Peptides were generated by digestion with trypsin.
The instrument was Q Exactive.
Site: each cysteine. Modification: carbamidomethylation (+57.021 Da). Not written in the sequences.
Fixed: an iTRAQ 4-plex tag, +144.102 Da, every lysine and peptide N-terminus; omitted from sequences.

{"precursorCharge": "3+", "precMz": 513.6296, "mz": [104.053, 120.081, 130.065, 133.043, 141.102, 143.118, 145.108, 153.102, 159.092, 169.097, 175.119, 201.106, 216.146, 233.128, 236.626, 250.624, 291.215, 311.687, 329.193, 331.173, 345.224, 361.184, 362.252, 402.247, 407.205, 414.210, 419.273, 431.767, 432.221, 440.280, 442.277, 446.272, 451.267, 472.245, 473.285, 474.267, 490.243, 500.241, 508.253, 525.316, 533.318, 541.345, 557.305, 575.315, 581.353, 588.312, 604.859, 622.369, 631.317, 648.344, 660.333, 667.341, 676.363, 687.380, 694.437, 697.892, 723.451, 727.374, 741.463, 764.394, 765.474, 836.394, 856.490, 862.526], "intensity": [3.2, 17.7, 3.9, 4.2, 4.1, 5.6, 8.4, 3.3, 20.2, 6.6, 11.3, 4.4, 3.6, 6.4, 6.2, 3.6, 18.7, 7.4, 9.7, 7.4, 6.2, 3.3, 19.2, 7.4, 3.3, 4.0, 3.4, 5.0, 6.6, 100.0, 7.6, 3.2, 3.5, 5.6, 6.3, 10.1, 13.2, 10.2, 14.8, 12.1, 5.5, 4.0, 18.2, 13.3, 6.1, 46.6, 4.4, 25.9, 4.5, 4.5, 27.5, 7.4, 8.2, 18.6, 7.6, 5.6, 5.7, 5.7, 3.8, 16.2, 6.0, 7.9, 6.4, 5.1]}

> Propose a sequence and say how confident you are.
  ADTLDPALLRPGR (99%)

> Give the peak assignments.
175.12: y1, 329.19: y3, 440.28: y8²⁺, 604.86: y11²⁺, 216.15: b1, 331.17: b2, 432.22: b3, 660.33: b5, 581.35: y5-NH3, 694.44: y6-NH3, 765.47: y7-NH3, 862.53: y8-NH3, 431.77: y8-NH3²⁺, 414.21: b3-H2O, 145.11: tag ion

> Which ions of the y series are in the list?
y1, y3, y8 and y11.